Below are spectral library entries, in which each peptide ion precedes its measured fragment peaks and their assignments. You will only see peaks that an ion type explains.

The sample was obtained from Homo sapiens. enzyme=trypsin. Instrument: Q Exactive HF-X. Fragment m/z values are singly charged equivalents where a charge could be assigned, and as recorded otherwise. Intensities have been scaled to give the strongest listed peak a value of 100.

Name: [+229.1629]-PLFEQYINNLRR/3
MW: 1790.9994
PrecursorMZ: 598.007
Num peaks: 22
101.071 12 imm(Q)
102.055 14 imm(E)
112.087 10 imm(R-NH3)
120.081 33 imm(F)
136.076 77 imm(Y)
175.119 49 y1
230.170 99 tag ion
412.312 7 a2
440.307 32 b2
541.321 6 y4-NH3
587.376 30 b3
655.363 26 y5-NH3
672.388 7 y5
716.419 38 b4
768.448 15 y6-NH3
816.484 6 a5
844.477 29 b5
931.509 9 y7-NH3
1007.540 11 b6
1059.572 7 y8-NH3
1076.593 12 y8
1792.005 100 precursor
Assignment confidence: 0.99

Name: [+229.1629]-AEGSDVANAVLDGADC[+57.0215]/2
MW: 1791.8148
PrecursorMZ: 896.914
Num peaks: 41
133.043 7 imm(C(cam))
158.093 4 internal-AN-CO
171.113 2 internal-VA
173.056 7 internal-DG
179.049 42 y1
186.088 14 internal-AN
201.124 2 internal-LD-CO
229.119 5 internal-LD
230.170 16 tag ion
244.093 14 internal-DGA
257.125 4 internal-ANA
276.065 11 y2-H2O
285.156 6 internal-VAN
286.140 11 internal-DVA
294.076 62 y2
301.208 8 b1
357.177 4 internal-LDGA
359.120 15 internal-DGAD
365.113 4 y3
422.134 5 y4
430.251 11 b2
487.271 4 b3
537.161 3 y5
574.304 5 b4
650.246 4 y6
671.321 4 b5-H2O
689.331 83 b5
760.405 6 a6
788.400 70 b6
859.437 68 b7
945.486 4 a8
956.455 2 b8-NH3
973.480 30 b8
1016.523 9 a9
1027.490 5 b9-NH3
1044.517 100 b9
1115.591 4 a10
1126.562 4 b10-NH3
1143.585 19 b10
1256.671 3 b11
1371.696 5 b12
Assignment confidence: 0.99

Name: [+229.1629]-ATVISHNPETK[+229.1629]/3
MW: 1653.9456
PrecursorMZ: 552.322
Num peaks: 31
110.071 100 imm(H)
197.103 6 internal-SH-CO
199.108 5 internal-PE-CO
207.088 3 internal-SH-H2O
225.098 4 internal-SH
227.103 4 internal-PE
230.170 27 tag ion
252.109 11 internal-HN
301.207 6 b1
339.141 4 internal-SHN
376.276 20 y1
402.255 17 b2
410.748 5 b6-H2O++
473.329 9 a3
476.774 7 b7++
477.323 32 y2
483.313 3 b3-H2O
501.323 47 b3
586.414 3 a4
588.356 6 y3-H2O
606.366 15 y3
614.408 44 b4
673.444 5 a5
683.429 28 b5-H2O
685.409 5 y4-H2O
701.440 64 b5
703.418 85 y4
800.436 4 y5-NH3
810.504 14 a6
817.462 9 y5
838.499 11 b6
Assignment confidence: 0.99

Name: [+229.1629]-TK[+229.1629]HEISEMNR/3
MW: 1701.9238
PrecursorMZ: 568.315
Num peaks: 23
104.053 11 imm(M)
110.071 18 imm(H)
112.087 16 imm(R-NH3)
158.092 15 y1-NH3
175.119 65 y1
230.170 47 tag ion
272.135 15 y2-NH3
420.203 35 y3
636.276 36 y5
660.480 20 a2
688.475 15 b2
749.360 50 y6
797.540 37 a3
825.534 32 b3
878.403 12 y7
926.584 31 a4
954.578 100 b4
1015.461 6 y8
1039.668 10 a5
1067.662 36 b5
1136.686 22 b6-H2O
1255.742 27 a7
1283.738 87 b7
Assignment confidence: 0.99

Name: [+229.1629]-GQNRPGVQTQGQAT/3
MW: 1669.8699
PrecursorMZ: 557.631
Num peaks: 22
101.071 40 imm(Q)
102.055 10 y1-H2O
120.066 70 y1
173.092 41 y2-H2O
191.103 23 y2
230.170 36 tag ion
668.367 14 b4-NH3
676.866 57 b11++
685.395 17 b4
839.470 14 b6
910.543 24 a7
938.537 78 b7
1038.603 32 a8
1066.597 100 b8
1139.649 51 a9
1149.635 46 b9-H2O
1167.646 61 b9
1267.709 72 a10
1295.703 98 b10
1334.715 10 b11-H2O
1452.789 99 a12
1480.784 97 b12
Assignment confidence: 0.99